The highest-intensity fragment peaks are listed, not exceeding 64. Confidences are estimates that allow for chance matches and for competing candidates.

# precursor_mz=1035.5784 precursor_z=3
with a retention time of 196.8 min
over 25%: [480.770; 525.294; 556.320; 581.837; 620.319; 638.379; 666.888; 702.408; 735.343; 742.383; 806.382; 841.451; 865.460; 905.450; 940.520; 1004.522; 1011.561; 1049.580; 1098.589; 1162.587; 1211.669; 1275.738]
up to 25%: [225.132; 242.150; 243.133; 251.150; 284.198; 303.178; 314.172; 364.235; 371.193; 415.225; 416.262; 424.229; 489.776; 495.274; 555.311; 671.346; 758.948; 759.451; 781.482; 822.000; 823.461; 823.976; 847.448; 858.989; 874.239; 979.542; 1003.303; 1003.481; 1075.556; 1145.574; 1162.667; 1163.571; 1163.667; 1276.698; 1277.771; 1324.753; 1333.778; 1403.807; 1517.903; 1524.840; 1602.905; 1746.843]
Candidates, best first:
* HLIMPATTIALLGAIEALLSAVVADGM(ox)IGAR: 99%
Formula: C138H238N36O40S2 | Precursor mass error: -0.1 ppm | Bonds covered: 21 of 30 | Protein: Sulfate transporter family protein (CT0714, Q8KEH5) | Position in protein: 283-313 | Taxon: Chlorobaculum tepidum | Neutral mass: 3103.713 Da
Annotation: internal LGA = 242.150; internal IE = 243.133; b2 = 251.150; internal LLG = 284.198; y3 = 303.178; internal AIE = 314.172; b3 = 364.235; internal PATT = 371.193; y4 = 416.262; b8-H2O++ = 424.229; b9-H2O++ = 480.770; b9++ = 489.776; b4 = 495.274; b10++ = 525.294; internal PATTIA = 555.311; y6-CH4SO = 556.320; b11++ = 581.837; y6 = 620.319; b12++ = 638.379; b13++ = 666.888; y7-CH4SO = 671.346; b14++ = 702.408; y7 = 735.343; y8-CH4SO = 742.383; b15++ = 758.948; b15++ iso1 = 759.451; y8 = 806.382; y9-CH4SO = 841.451; b8-H2O = 847.448; b17++ = 858.989; b8 = 865.460; y9 = 905.450; y10-CH4SO = 940.520; y10 = 1004.522; y11-CH4SO = 1011.561; b10 = 1049.580; y11 = 1075.556; y12-CH4SO = 1098.589; y12 = 1162.587; b11 = 1162.667; b11 iso1 = 1163.667; y13-CH4SO = 1211.669; b12 = 1275.738; y14-CH4SO = 1324.753; b14 = 1403.807; y16-CH4SO = 1524.840

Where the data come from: organism=Chlorobaculum tepidum TLS. The sample: material: whole cell lysate; time: 40 hours post incubation. Protein cleavage by trypsin. How were the ions fragmented? By HCD.